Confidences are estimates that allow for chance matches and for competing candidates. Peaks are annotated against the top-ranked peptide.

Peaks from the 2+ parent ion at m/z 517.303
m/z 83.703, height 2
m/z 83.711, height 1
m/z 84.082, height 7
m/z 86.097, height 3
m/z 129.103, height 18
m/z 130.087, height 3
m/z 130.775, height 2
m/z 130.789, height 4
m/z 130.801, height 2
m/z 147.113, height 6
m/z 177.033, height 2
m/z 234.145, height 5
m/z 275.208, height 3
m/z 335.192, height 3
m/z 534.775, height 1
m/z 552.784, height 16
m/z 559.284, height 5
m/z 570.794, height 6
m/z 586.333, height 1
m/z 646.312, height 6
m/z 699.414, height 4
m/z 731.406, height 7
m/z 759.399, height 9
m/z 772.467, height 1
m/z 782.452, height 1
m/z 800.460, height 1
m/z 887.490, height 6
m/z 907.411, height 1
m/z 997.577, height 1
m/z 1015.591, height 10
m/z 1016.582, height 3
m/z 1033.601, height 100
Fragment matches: 147.113 y1 | 234.145 y2 | 335.192 y3 | 586.333 b5 | 699.414 b6 | 800.460 b7 | 887.490 b8 | 129.103 y1-H2O | 130.087 y1-NH3 | 731.406 y7-H2O | 782.452 b7-H2O | 772.467 a7 | 1033.601 precursor | 84.082 imm. K-NH3 | 86.097 imm. L/I
Peptide call: KRDSVLTSK
Confidence: confident, 99%
Close rivals: none
Modified residues: none | Molecular formula: C43H80N14O15 | Monoisotopic mass: 1032.5928 Da | Protein: DnaJ homolog subfamily C member 8 (DNAJC8, O75937) | Precursor neutral mass: 1032.591 Da | Order taken from the database: K1-V5

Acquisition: Material from Homo sapiens was analysed. Tumor homogenized in CHAPS lysis buffer; MHC class I peptides immunoprecipitated with W6/32 antibody beads, dried; nano-LC C18 56-min gradient on Q Exactive HF, data-dependent top-20 MS/MS. Experimental condition: material: ovarian tumor tissue; clinical group: high-grade serous ovarian carcinoma; extract: MHC class I immunoprecipitated peptides (W6/32). The peptides were analyzed without enzymatic digestion. Instrument = Q Exactive HF.